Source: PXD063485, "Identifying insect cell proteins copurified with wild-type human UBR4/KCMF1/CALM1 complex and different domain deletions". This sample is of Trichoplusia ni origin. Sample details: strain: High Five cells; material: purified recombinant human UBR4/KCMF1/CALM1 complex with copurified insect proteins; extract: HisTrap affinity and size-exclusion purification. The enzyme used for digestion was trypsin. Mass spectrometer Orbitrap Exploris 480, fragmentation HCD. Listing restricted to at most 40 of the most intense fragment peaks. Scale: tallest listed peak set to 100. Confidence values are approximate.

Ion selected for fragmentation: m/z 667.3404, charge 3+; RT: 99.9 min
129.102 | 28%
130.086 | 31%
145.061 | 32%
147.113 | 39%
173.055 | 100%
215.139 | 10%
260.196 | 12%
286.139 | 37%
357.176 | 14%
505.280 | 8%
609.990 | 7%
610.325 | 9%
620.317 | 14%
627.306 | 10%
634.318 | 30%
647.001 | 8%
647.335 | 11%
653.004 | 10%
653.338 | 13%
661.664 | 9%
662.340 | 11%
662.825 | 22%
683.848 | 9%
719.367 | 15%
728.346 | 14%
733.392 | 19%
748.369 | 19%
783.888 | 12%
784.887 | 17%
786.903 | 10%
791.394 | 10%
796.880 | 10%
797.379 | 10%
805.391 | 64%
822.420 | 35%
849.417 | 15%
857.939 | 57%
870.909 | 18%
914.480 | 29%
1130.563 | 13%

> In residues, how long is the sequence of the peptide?
Residue count: 17.

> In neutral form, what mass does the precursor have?
First m/z − 1.00728, then × 3: 1998.999 Da.

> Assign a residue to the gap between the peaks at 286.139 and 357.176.
That is a gap of 71.037, so it matches alanine (A) (residue mass 71.037).

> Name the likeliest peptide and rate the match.
(carb)-ELAAVRTVC(cam)SHVENMIK (high, 90%)

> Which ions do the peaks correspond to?
y1-H2O 129.102 | y1-NH3 130.086 | a1 145.061 | y1 147.113 | b1 173.055 | y2 260.196 | b2 286.139 | b3 357.176 | y4 505.280 | y16³⁺ 609.990 | y16³⁺ M+1 610.325 | y5 634.318 | precursor-NH3³⁺ 661.664 | b12²⁺ 683.848 | y6 733.392 | b13²⁺ 748.369 | y13²⁺ 786.903 | b14-NH3²⁺ 796.880 | b14-NH3²⁺ M+1 797.379 | b14²⁺ 805.391 | y14²⁺ 822.420 | y15-NH3²⁺ 849.417 | y15²⁺ 857.939 | b15²⁺ 870.909 | y16²⁺ 914.480 | b10 1130.563